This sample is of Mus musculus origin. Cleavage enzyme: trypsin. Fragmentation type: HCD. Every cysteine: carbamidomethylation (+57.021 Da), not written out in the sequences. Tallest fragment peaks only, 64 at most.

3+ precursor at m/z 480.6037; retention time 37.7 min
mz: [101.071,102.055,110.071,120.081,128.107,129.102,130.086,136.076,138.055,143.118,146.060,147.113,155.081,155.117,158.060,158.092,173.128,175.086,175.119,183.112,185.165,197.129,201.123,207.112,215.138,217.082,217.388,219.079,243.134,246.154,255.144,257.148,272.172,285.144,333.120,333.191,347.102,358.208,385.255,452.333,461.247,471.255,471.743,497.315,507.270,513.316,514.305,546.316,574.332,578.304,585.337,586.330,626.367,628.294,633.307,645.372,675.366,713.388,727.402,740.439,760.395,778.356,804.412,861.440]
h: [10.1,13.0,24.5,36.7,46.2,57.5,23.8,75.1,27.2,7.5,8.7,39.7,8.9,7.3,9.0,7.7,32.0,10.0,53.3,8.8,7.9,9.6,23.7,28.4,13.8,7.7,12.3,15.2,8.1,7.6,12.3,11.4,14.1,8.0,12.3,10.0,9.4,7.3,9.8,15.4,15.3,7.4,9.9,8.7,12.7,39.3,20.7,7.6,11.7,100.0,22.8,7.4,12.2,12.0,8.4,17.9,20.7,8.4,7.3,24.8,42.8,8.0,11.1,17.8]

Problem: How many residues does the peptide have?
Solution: Number of residues: 12.

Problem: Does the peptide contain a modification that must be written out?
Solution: Negative.

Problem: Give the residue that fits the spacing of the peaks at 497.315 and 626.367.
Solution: The peaks are 129.052 apart, matching glutamate (E) with residue mass 129.043.

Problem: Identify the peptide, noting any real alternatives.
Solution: VRIQETQAELPR [near certain]

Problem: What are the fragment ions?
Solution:
101.071	Q immonium
102.055	E immonium
120.081	b2-NH3++
158.092	y1-NH3
175.119	y1
255.144	y2-NH3
272.172	y2
385.255	y3
497.315	b4
514.305	y4
585.337	y5
626.367	b5
713.388	y6
727.402	b6
Probably mixed in: VTDALNATR (2+, m/z 480.76): b2 201.123, y4 461.247, y5 574.332, y7 760.395, y8 861.440